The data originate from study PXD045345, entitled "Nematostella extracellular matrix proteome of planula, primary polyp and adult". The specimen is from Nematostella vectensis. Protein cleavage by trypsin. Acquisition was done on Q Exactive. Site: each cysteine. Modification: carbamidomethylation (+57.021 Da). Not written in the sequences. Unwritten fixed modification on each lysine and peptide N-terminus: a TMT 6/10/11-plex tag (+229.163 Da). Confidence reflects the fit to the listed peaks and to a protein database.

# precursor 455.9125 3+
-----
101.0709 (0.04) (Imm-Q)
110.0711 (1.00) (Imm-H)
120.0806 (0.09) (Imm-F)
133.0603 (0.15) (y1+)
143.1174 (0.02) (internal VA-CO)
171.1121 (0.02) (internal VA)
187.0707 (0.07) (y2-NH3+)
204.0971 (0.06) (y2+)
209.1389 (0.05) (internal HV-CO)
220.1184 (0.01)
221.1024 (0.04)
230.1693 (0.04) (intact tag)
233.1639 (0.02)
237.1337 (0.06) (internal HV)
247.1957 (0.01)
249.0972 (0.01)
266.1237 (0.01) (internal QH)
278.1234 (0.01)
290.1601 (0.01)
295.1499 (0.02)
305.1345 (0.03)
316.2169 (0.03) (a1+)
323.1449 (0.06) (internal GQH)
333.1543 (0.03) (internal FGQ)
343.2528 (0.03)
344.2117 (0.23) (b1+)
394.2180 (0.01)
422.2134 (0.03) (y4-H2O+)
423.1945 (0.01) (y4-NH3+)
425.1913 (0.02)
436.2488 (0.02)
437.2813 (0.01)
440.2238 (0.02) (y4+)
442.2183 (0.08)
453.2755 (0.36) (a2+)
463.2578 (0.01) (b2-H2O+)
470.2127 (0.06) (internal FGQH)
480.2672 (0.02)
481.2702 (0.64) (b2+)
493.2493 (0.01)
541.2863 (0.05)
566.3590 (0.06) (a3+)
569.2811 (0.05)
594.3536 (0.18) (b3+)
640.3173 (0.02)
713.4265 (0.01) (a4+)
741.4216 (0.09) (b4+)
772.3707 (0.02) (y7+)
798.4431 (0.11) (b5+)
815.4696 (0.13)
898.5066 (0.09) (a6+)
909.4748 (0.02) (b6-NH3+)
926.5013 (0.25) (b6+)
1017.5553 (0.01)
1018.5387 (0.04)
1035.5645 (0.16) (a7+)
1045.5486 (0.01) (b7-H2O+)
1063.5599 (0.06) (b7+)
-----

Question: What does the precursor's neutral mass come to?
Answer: Applying (m/z − 1.00728) × 3 yields 1364.716 Da.

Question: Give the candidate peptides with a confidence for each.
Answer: NHIFGQHVAN (99%)

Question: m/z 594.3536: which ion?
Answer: The peak at m/z 594.3536 comes from b3+, that is, the first 3 residues (NHI), charge 1+.

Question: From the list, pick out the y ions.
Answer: y1, y2, y4 and y7.

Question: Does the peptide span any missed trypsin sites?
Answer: Missed cleavages: none.